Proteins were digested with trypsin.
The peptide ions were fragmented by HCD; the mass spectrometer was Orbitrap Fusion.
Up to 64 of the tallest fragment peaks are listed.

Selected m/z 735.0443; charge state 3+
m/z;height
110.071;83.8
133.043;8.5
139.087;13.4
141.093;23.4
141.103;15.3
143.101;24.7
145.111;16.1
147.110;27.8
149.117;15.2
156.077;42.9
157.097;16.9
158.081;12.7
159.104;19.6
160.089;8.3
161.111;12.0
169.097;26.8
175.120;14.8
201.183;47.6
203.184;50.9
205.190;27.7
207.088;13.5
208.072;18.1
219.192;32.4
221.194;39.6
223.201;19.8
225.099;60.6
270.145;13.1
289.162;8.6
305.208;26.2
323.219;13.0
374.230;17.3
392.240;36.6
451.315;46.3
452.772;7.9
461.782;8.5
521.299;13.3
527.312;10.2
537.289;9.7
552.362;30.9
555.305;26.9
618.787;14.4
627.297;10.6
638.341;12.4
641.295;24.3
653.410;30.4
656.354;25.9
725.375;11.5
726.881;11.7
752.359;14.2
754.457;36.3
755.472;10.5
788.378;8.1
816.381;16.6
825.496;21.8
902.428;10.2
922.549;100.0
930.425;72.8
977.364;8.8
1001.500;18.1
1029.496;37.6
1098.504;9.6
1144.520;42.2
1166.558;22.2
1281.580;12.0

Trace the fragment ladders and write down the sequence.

The precursor at m/z 735.0443, charge 3+, has a neutral mass of 2202.111 Da.

y series (read from the C-terminus; start 19.018, water plus a proton):
y1 451.315: +432.297 = K(+304.21)
y2 552.362: +101.047 = T
y3 653.410: +101.048 = T
y4 754.457: +101.047 = T
y5 825.496: +71.039 = A
y6 922.549: +97.053 = P
From: last y ion; to: whole peptide (MH+); difference: 1280.57 = an unassigned stretch

b series read N-terminus first; origin at a proton (1.007):
b1 392.240: +391.233 = S with the terminal +304.21
b2 555.305: +163.065 = Y
b3 656.354: +101.049 = T
b4 816.381: +160.027 = C(+57.02)
b5 930.425: +114.044 = N
b6 1029.496: +99.071 = V
b7 1144.520: +115.024 = tentatively D
b8 1281.580: +137.060 = H

Putting the steps together: [iTRAQ8plex]-SYTC[Carbamidomethyl]NV<gap 115.024>HPATTTK[iTRAQ8plex]. This is not a full sequence.

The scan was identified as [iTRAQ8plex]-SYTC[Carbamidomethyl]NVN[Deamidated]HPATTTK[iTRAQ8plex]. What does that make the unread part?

N[Deamidated] weighs 115.027, for the gap of 115.024.
Calculated mass 2202.120 Da; observed 2202.111 Da.

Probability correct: 0.99
Annotation:
| m/z | ion |
|---|---|
| 110.071 | Imm-H |
| 133.043 | Imm-C(cam) |
| 141.103 | int PA-CO |
| 169.097 | int PA |
| 270.145 | int PAT |
| 392.240 | b1 |
| 451.315 | y1 |
| 452.772 | y6-H2O(2+) |
| 461.782 | y6(2+) |
| 521.299 | y7-H2O(2+) |
| 527.312 | a2 |
| 537.289 | b2-H2O |
| 552.362 | y2 |
| 555.305 | b2 |
| 638.341 | b3-H2O |
| 641.295 | b8(2+) |
| 653.410 | y3 |
| 656.354 | b3 |
| 754.457 | y4 |
| 816.381 | b4 |
| 825.496 | y5 |
| 902.428 | a5 |
| 922.549 | y6 |
| 930.425 | b5 |
| 1001.500 | a6 |
| 1029.496 | b6 |
| 1144.520 | b7 |
| 1281.580 | b8 |